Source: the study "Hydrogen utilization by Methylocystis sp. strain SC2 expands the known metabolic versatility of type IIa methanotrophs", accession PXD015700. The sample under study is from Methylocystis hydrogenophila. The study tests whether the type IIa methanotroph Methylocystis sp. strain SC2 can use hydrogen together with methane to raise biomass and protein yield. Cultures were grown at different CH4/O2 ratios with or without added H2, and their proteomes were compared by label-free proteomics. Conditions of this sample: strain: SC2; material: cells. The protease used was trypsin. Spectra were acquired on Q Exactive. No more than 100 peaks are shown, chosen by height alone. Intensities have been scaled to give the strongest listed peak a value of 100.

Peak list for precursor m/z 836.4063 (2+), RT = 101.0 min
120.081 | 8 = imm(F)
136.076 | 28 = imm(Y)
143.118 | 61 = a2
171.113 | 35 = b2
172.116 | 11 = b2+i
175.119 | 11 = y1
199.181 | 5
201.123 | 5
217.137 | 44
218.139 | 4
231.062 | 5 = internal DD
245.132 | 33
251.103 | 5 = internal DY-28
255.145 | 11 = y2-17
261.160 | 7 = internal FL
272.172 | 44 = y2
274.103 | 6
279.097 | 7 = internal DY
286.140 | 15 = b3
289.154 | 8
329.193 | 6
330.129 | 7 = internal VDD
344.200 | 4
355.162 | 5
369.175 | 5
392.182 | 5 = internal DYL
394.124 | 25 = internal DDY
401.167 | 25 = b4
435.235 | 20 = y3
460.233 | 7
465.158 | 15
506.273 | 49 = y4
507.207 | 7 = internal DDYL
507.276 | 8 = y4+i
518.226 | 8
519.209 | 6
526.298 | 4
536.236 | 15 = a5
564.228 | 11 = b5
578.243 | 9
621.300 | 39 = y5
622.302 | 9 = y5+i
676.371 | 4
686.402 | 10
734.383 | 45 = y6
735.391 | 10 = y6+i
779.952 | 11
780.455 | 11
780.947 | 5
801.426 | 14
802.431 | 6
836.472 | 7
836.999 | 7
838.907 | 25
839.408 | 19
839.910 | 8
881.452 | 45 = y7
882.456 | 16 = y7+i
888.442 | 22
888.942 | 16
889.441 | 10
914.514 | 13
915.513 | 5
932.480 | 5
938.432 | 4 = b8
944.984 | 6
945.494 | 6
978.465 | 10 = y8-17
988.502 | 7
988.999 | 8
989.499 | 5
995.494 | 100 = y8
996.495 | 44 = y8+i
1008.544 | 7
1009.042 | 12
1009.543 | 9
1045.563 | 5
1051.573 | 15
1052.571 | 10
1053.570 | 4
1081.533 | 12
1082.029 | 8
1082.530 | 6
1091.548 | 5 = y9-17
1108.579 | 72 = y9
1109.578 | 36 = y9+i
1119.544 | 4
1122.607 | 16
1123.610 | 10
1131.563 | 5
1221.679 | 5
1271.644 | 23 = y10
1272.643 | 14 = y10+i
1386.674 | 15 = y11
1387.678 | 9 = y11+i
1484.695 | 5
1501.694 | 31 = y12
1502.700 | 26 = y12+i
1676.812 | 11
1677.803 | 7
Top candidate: AVDDYLNFLDAYPR (firm)
Elemental formula: C77H110N18O24 | Calculated monoisotopic mass: 1670.7940 Da | Precursor mass error: +2.4 ppm | Explained intensity: 64% | Cleavages seen: 12 of 13 | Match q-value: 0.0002